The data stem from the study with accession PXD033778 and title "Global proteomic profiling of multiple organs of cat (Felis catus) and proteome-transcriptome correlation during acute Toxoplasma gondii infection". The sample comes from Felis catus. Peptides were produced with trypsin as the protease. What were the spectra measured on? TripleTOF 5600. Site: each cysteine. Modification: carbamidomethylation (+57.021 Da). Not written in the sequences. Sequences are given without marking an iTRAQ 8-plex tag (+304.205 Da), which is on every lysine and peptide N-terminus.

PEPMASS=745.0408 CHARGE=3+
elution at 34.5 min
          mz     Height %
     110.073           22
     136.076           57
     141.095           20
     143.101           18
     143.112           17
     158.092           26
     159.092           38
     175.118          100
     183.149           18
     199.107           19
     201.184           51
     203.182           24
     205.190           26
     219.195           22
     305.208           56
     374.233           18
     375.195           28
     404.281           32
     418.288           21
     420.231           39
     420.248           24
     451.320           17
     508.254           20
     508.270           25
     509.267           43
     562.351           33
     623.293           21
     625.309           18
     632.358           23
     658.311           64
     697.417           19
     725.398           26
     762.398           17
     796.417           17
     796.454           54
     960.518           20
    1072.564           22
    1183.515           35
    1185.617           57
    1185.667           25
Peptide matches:
* SLGYAYVNFQQPADAER, probable, 90%
Molecular formula: C93[13C]7H149N26[15N]O31
Precursor mass error: -5.0 ppm
Matched intensity: 34%
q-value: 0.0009
Assigned peaks: 136.076 -> immonium Y, 158.092 -> y1-NH3, 175.118 -> y1, 305.208 -> whole tag, 375.195 -> y3, 562.351 -> b3, 658.311 -> y6, 796.454 -> b5